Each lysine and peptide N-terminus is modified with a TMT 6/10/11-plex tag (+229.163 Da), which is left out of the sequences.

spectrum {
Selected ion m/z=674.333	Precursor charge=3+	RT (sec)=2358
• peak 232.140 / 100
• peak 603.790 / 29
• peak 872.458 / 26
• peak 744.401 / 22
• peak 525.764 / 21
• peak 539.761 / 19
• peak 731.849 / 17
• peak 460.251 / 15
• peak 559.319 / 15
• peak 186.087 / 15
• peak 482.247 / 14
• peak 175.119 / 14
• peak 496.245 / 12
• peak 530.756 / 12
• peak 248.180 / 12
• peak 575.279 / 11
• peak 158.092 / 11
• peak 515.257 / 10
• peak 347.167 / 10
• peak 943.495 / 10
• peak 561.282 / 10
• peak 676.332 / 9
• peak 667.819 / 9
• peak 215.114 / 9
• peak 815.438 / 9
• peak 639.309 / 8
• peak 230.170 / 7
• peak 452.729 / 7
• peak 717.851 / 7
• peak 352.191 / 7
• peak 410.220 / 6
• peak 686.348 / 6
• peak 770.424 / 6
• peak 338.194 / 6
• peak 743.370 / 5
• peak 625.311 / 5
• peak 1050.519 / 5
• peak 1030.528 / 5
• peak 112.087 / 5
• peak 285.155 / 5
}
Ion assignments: y2 232.140 | b11++ 603.790 | y9 872.458 | y7 744.401 | b9++ 539.761 | b14++ 731.849 | y4 460.251 | y5 559.319 | internal GQ 186.087 | y1 175.119 | b8++ 496.245 | b9-H2O++ 530.756 | b10++ 575.279 | y1-NH3 158.092 | y3 347.167 | y10 943.495 | b13++ 667.819 | y2-NH3 215.114 | y8 815.438 | b12++ 639.309 | whole tag 230.170 | b7++ 452.729 | b4++ 352.191 | b4-NH3 686.348 | b5-NH3 743.370 | y11 1030.528 | imm. R-NH3 112.087 | internal GQV 285.155
Proposed sequence: RMGEGSGSSAGAGQVLDGR (0.99)
Monoisotopic mass: 2019.9959 Da | Protein match: Immunoglobulin-like and fibronectin type III domain-containing protein 1 (A0A3Q2HDI2) | Position in protein: 1518-1536 | Precursor neutral mass: 2019.977 Da | Order taken from the database: R1-E4, G5-G7

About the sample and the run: Organism of origin: Equus caballus. Recorded for this sample: strain: Thoroughbred; material: gluteus medius muscle; mixed groups: 5 RER-susceptible and 5 control horses in one TMT11 multiplex. Proteins were cut into peptides with trypsin. The instrument in this experiment was Q Exactive HF.